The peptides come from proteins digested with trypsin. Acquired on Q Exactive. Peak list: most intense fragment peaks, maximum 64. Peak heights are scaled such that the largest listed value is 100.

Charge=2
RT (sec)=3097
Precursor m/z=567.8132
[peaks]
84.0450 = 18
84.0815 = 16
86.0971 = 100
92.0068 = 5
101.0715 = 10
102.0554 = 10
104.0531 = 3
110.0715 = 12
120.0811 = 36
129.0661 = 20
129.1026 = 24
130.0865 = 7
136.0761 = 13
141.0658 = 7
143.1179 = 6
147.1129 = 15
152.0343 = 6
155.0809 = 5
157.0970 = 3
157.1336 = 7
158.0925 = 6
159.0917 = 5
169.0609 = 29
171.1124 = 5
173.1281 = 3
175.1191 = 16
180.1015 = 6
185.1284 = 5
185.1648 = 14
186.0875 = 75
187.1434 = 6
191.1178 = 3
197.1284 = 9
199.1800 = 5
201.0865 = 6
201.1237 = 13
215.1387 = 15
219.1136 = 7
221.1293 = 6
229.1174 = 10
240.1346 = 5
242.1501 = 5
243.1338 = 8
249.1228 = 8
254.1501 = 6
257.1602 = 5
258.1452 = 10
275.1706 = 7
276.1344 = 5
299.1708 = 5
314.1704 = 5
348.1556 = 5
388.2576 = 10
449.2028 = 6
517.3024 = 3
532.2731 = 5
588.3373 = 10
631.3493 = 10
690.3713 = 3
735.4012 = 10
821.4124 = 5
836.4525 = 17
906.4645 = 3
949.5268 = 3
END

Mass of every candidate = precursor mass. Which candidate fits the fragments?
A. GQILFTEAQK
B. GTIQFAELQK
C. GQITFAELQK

C - GQITFAELQK. Match counts for b and y ions: 6 for A, 6 for B and 10 for C.

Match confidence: very high, 99%
Peaks accounted for:
86.10 → imm(L/I)
186.09 → b(2)
120.08 → imm(F)
169.06 → b(2)-17
129.10 → y(1)-18
84.05 → imm(E-18)
836.45 → y(7)
84.08 → imm(K-17)
147.11 → y(1)
215.14 → IT internal
735.40 → y(6)
101.07 → imm(Q)
588.34 → y(5)
258.15 → y(2)-17
388.26 → y(3)
102.06 → imm(E)
197.13 → IT-18 internal
243.13 → EL internal
249.12 → TF internal
275.17 → y(2)
219.11 → FA internal
130.09 → y(1)-17
187.14 → IT-28 internal
201.09 → AE internal
158.09 → a(2)
221.13 → TF-28 internal
449.20 → TFAE internal
257.16 → y(2)-18
299.17 → b(3)
348.16 → FAE internal
242.15 → QI internal
314.17 → AEL internal
949.53 → y(8)
517.30 → y(4)
191.12 → FA-28 internal